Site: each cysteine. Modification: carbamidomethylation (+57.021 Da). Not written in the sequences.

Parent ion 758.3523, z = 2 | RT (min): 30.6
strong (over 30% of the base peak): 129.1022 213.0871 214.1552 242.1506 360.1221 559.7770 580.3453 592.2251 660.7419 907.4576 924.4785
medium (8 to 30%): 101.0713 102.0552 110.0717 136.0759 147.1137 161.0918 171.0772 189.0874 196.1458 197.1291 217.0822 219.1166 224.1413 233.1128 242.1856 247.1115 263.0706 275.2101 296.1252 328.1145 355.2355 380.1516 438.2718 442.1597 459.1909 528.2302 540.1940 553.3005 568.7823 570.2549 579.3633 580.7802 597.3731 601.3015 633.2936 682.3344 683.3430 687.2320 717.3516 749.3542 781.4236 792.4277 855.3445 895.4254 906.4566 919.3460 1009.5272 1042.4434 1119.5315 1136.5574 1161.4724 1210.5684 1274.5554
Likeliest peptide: QILKNPDDPDM(+15.99)VD
Reliability: almost certain
Modifications: oxidation on M11; Molecular formula: C63H102N16O25S; Calculated monoisotopic mass: 1514.6923 Da; Mass error: -1.5 ppm; Matched intensity: 64%; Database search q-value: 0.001; Measured neutral mass: 1514.690 Da; Residues the ladder does not order: Q1-I2, K4-N5, P6-D8, P9-D10, V12-D13
Assigned peaks: 101.0713 -> a1, 213.0871 -> int(PD), 214.1552 -> a2, 219.1166 -> int(M(+15.99)V-CO), 224.1413 -> b2-H2O, 233.1128 -> y2, 242.1506 -> b2, 242.1856 -> int(LK), 247.1115 -> int(M(+15.99)V), 263.0706 -> int(DM(+15.99)), 328.1145 -> int(PDD), 355.2355 -> b3, 360.1221 -> int(PDM(+15.99)), 380.1516 -> y3, 442.1597 -> int(NPDD), 459.1909 -> int(PDM(+15.99)V), 528.2302 -> y5-CH4SO, 540.1940 -> int(PDDPD), 559.7770 -> b10-H2O^2, 568.7823 -> b10^2, 579.3633 -> b5-H2O, 580.3453 -> b5-NH3, 592.2251 -> y5, 597.3731 -> b5, 633.2936 -> b11-H2O^2, 687.2320 -> int(PDDPDM(+15.99)), 749.3542 -> p-H2O^2, 792.4277 -> b7-NH3, 906.4566 -> b8-H2O, 907.4576 -> b8-NH3, 919.3460 -> y8, 924.4785 -> b8, 1119.5315 -> b10-NH3, 1136.5574 -> b10, 1161.4724 -> y10, 1274.5554 -> y11

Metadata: This sample is of Homo sapiens origin. Conditions of this sample: strain: HEK293T; material: cells, anti-FLAG immunoprecipitate (DVL3 gel band); genotype: FLAG-DVL3 overexpression; treatment: Aurora A co-expression; extract: TiO2 phosphopeptide enrichment. Digestion protease: trypsin. Recorded with HCD fragmentation (instrument: LTQ Orbitrap Elite).